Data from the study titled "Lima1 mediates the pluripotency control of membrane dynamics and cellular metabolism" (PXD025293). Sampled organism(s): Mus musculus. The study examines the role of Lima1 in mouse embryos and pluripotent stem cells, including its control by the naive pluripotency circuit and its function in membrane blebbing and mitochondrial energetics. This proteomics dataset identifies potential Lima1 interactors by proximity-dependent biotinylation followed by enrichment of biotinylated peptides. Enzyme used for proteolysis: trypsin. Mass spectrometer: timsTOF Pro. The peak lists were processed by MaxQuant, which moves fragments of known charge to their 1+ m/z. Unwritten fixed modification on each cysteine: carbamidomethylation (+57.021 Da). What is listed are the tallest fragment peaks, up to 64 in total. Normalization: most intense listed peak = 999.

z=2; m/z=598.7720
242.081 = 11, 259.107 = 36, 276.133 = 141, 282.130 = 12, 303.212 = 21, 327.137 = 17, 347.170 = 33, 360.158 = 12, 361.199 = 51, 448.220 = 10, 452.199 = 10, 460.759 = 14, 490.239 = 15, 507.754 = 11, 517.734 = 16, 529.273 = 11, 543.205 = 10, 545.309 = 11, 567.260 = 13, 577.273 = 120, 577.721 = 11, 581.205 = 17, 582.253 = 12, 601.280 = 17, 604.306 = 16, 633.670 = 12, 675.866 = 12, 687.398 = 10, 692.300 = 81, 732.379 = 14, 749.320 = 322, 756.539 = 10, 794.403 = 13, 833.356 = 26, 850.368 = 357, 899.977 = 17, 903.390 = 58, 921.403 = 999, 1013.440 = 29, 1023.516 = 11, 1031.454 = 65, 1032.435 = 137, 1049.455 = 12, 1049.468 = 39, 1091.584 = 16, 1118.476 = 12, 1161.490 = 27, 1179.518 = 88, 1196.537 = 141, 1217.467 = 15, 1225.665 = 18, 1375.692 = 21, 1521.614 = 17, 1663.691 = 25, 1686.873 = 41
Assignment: FQATGDSEWR
Certainty: 0.99
PTMs: none; Elemental formula: C52H73N15O18; Precursor mass error: +3.0 ppm; Intensity explained: 79%; Protein: Complement component 1 Q subcomponent-binding protein, mitochondrial (C1qbp, O35658); Protein positions: 207-216; Organism: Mus musculus; Measured neutral mass: 1195.529 Da; Specificity: one end was not made by the enzyme
Labelled peaks:
921.403	y8
850.368	y7
749.320	y6
276.133	b2
1196.537	precursor
1032.435	y9-NH3
577.273	y4
692.300	y5
1031.454	y9-H2O
903.390	y8-H2O
361.199	y2
1049.468	y9
259.107	b2-NH3
347.170	b3
490.239	y3
448.220	b4
452.199	y8-H2O++